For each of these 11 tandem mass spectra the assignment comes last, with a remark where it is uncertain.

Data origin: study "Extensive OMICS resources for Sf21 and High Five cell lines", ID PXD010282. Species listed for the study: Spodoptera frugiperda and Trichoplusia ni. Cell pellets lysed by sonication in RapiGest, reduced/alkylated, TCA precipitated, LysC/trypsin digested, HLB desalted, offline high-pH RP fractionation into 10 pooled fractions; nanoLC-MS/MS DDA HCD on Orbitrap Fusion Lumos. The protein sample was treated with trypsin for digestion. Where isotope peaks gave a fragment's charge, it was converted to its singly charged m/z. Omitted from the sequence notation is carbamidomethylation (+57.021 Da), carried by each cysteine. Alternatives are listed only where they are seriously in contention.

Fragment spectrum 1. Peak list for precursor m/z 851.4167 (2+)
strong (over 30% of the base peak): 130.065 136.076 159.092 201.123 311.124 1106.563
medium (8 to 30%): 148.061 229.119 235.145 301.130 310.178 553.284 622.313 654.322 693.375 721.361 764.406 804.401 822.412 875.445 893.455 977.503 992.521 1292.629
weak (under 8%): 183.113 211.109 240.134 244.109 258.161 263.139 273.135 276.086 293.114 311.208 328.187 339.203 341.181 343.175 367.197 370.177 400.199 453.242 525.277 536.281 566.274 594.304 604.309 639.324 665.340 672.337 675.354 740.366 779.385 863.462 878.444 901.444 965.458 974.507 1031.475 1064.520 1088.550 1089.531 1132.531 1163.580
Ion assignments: nothing assigned
Peptide call: no peptide assigned

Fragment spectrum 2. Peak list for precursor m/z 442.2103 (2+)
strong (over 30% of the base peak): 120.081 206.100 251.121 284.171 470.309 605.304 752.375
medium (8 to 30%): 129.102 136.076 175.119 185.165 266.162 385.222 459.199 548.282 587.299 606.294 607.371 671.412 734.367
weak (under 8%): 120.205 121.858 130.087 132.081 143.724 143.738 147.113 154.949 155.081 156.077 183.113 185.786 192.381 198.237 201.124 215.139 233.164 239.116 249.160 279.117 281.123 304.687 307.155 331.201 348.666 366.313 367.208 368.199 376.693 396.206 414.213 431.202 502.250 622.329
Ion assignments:
imm. F	120.081
y1-H2O	129.102
y1-NH3	130.087
imm. Y	136.076
y1	147.113
int TH	239.116
a2	251.121
y2-H2O	266.162
b2	279.117
y2	284.171
y3-H2O	367.208
y3-NH3	368.199
y6++	376.693
y3	385.222
int GYTH	459.199
y4	548.282
y5-H2O	587.299
y5	605.304
y6-H2O	734.367
y6	752.375
Peptide call: MFGYTHK - strong, 95%
Precursor error: +0.3 ppm; Matched intensity: 63%; Source protein: E3 SUMO-protein ligase RanBP2-like (LOC113492734, A0A7E5VD10); Protein positions: 632-638; Taxon: Trichoplusia ni; Stretches of unproven order: none

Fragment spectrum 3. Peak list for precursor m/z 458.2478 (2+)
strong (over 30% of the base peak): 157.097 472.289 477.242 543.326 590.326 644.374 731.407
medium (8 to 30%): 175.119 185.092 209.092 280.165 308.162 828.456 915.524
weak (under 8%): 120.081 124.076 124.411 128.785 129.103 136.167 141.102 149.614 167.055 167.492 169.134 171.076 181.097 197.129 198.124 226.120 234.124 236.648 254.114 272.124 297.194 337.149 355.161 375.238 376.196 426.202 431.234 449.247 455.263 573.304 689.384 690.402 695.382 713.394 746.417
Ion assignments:
a2	157.097
y1	175.119
b2	185.092
y4++	236.648
b3-H2O	254.114
b3	272.124
b4-H2O	355.161
y3	375.238
b5-H2O	426.202
p-H2O++	449.247
y4-NH3	455.263
y4	472.289
y5	543.326
y6	644.374
y7-H2O	713.394
y7	731.407
y8	828.456
Peptide call: SPSTAPSLR - very strong, 99%
Precursor error: -1.2 ppm; Matched intensity: 61%; Stretches of unproven order: S7-L8

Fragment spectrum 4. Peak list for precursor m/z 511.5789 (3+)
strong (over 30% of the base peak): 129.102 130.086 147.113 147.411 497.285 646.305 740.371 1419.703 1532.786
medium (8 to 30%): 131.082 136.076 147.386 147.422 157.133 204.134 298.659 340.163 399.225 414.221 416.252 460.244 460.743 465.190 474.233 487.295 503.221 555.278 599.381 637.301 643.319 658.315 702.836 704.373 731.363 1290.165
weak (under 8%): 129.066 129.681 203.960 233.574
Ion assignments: nothing assigned
Peptide call: unknown

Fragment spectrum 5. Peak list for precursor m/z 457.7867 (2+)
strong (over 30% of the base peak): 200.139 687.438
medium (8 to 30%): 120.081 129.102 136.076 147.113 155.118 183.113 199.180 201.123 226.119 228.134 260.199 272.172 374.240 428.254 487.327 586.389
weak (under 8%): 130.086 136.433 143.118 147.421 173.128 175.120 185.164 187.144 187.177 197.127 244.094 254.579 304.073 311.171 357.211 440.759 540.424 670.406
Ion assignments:
y1-H2O	129.102
y1-NH3	130.086
y1	147.113
int TV-CO	173.128
int TV-H2O	183.113
a2	200.139
int TV	201.123
b2	228.134
y2	260.199
b3-H2O	311.171
y3-NH3	357.211
y3	374.240
b4	428.254
y4	487.327
y5	586.389
y6-NH3	670.406
y6	687.438
Peptide call: NITVLNIK - strong, 95%
Precursor error: -0.9 ppm; Matched intensity: 72%; Source protein: Uncharacterized protein LOC113496305 (LOC113496305, A0A7E5VSC8); Protein positions: 1588-1595; Taxon: Trichoplusia ni; Stretches of unproven order: N1-I2

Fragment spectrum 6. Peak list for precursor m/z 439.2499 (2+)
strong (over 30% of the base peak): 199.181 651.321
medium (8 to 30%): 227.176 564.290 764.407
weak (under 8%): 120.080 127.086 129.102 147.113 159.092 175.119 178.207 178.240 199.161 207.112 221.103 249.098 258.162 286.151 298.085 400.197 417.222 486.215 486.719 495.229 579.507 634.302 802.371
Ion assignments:
imm. F	120.080
y1	175.119
a2	199.181
b2	227.176
y2-NH3	286.151
y3-NH3	400.197
y3	417.222
y4	564.290
y5-NH3	634.302
y5	651.321
y6	764.407
Peptide call: LLSFNQR - strong, 90%
Precursor error: +4.0 ppm; Matched intensity: 85%; Source protein: Piwi-like protein Siwi (LOC113497222, A0A7E5VWI4); Protein positions: 461-467; Taxon: Trichoplusia ni; Stretches of unproven order: N5-Q6

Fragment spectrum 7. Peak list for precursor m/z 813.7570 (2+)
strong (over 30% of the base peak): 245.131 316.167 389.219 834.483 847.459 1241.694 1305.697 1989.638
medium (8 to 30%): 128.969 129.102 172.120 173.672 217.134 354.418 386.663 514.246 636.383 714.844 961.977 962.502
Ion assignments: nothing assigned
Peptide call: none found

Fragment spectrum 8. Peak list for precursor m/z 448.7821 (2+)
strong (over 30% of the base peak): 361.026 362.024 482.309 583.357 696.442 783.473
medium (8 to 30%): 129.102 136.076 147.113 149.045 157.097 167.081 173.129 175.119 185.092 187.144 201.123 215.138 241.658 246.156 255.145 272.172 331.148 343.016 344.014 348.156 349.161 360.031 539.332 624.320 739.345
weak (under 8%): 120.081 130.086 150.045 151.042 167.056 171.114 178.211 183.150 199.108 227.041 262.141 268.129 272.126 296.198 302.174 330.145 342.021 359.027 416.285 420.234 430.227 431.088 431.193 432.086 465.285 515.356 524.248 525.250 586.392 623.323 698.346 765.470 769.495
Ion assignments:
int TP-CO	171.114
a2	173.129
y1	175.119
int IT-CO	187.144
int TP	199.108
b2	201.123
int IT	215.138
y4++	241.658
y2-NH3	255.145
y2	272.172
b3-H2O	296.198
int SIT	302.174
y4-NH3	465.285
y4	482.309
y5	583.357
y6	696.442
y7	783.473
Peptide call: ISITPLPR - strong, 95%
Precursor error: +0.6 ppm; Matched intensity: 48%; Stretches of unproven order: P5-L6

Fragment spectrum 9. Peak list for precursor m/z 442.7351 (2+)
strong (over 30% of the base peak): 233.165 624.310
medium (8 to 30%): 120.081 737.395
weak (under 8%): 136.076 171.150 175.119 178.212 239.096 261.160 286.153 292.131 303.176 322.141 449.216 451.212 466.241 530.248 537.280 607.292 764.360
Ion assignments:
imm. F	120.081
imm. Y	136.076
y1	175.119
a2	233.165
b2	261.160
y2-NH3	286.153
int YQ	292.131
y2	303.176
int SAY	322.141
y3-NH3	449.216
y3	466.241
y4	537.280
y5	624.310
y6	737.395
Peptide call: FISAYQR - very strong, 98%
Precursor error: +0.5 ppm; Matched intensity: 92%; Source protein: Protein zer-1 homolog (LOC113496123, A0A7E5VSB4); Protein positions: 59-65; Taxon: Trichoplusia ni; Stretches of unproven order: none

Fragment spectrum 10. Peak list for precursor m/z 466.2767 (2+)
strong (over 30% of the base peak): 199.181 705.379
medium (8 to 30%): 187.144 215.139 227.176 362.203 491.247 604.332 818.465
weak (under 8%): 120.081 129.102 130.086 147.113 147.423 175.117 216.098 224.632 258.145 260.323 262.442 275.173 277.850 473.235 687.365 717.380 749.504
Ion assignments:
y1-H2O	129.102
y1-NH3	130.086
y1	147.113
int IT-CO	187.144
a2	199.181
int IT	215.139
int SQ	216.098
b2	227.176
y2-NH3	258.145
y2	275.173
y3	362.203
y4-H2O	473.235
y4	491.247
y5	604.332
y6-H2O	687.365
y6	705.379
y7	818.465
Peptide call: IITIESQK - very strong, 99%
Precursor error: +0.3 ppm; Matched intensity: 91%; Stretches of unproven order: none

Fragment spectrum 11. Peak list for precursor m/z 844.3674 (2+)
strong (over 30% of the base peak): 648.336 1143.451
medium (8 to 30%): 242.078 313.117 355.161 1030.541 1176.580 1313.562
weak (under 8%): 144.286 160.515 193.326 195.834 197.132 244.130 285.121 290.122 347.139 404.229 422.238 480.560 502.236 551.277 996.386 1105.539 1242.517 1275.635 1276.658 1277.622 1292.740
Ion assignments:
b3	244.130
y8	996.386
y9	1143.451
y10	1242.517
y11	1313.562
Peptide call: VGSMAVFCCDLDSAR - strong, 90%
Precursor error: +2.3 ppm; Matched intensity: 20%; Source protein: Protein halfway (LOC113501636, A0A7E5WD65); Protein positions: 82-96; Taxon: Trichoplusia ni; Stretches of unproven order: V1-S3, C8-R15